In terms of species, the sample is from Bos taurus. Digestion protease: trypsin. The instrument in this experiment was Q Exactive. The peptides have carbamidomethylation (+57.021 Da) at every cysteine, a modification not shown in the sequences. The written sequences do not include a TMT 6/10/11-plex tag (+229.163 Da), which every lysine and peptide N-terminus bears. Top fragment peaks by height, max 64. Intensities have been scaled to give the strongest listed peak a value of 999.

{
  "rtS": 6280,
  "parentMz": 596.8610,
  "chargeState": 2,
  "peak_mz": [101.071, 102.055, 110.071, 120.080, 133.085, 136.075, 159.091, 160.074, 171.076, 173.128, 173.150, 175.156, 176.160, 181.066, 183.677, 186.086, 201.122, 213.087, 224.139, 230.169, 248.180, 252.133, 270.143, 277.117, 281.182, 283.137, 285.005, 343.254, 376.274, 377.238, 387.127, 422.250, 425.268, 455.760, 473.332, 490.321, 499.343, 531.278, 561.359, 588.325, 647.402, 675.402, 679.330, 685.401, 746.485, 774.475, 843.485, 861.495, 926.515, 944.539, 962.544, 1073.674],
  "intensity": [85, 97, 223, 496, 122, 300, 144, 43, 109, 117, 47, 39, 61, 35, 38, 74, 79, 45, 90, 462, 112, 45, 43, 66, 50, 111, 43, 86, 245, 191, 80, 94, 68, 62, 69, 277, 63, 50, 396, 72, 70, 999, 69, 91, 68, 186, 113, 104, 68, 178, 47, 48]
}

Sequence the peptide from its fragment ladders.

Precursor neutral mass is 1191.707 Da (m/z 596.8610, charge state 2+).

b series, reading in from the N-terminus, initial value a proton (1.007):
b1 377.238: +376.231 = F with the terminal +229.16
b2 490.321: +113.083 = L/I
b3 561.359: +71.038 = A
b4 675.402: +114.043 = N
b5 774.475: +99.073 = V
b6 861.495: +87.020 = S
b7 962.544: +101.049 = T
Mass difference, last b ion to MH+ minus H2O: 212.16 = possibly L/I + V

The steps fix FLANVST(212.16 Da), where a mass stands for residues that they leave open. L = Leu or Ile.

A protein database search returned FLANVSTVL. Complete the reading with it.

VL accounts for the 212.16 gap (calc. 212.152).
Total: 1191.707 Da calculated, 1191.707 Da from the precursor.

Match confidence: 0.99
Explained peaks: {"675.402": "b4", "120.080": "F immonium", "230.169": "intact tag", "561.359": "b3", "490.321": "b2", "377.238": "b1", "774.475": "b5", "944.539": "b7-18", "173.128": "TV-28 internal", "843.485": "b6-18", "861.495": "b6", "201.122": "TV internal", "186.086": "AN internal", "647.402": "a4", "962.544": "b7"}